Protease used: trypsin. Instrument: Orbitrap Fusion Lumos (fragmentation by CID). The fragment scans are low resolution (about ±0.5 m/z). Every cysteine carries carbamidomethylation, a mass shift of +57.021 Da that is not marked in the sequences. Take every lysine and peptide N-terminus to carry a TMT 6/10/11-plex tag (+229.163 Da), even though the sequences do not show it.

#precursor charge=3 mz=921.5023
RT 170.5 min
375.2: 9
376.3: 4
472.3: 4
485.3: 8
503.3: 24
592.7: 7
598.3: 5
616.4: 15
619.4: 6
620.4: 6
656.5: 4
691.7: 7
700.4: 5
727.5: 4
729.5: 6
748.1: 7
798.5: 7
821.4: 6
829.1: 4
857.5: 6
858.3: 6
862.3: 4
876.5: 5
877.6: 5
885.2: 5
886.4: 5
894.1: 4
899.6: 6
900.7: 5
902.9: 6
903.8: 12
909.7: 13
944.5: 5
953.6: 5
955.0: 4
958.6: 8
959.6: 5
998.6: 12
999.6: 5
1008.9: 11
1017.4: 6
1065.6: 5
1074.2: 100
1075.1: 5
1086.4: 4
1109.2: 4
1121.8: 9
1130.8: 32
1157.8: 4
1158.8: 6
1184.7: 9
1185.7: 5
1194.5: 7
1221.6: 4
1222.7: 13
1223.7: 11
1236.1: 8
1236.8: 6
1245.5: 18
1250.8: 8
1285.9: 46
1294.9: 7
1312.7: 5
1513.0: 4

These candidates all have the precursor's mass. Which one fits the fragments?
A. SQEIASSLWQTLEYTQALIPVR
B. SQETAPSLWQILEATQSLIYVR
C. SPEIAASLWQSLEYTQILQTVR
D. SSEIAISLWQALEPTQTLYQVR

C: SPEIAASLWQSLEYTQILQTVR. The b and y ion matches total 2 for A, 2 for B, 17 for C and 2 for D.

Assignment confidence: confident, 99%
Ion assignments: 375.2 [y3]; 503.3 [y4]; 616.4 [y5]; 729.5 [y6]; 857.5 [y7]; 958.6 [y8]; 1250.8 [y10]; 656.5 [b4]; 727.5 [b5]; 798.5 [b6]; 998.6 [b8]; 1184.7 [b9]; 1312.7 [b10]; 700.4 [b11 2+]; 1513.0 [b12]; 953.6 [b15 2+]; 1074.2 [b17 2+]; 1130.8 [b18 2+]; 1245.5 [b20 2+]; 485.3 [y4-H2O]; 598.3 [y5-H2O]; 894.1 [b14-H2O 2+]; 944.5 [b15-H2O 2+]; 1236.1 [b20-H2O 2+]; 1285.9 [b21-H2O 2+]; 1121.8 [y9 or b18-H2O 2+]; 959.6 [y8 M+1]; 999.6 [b8 M+1]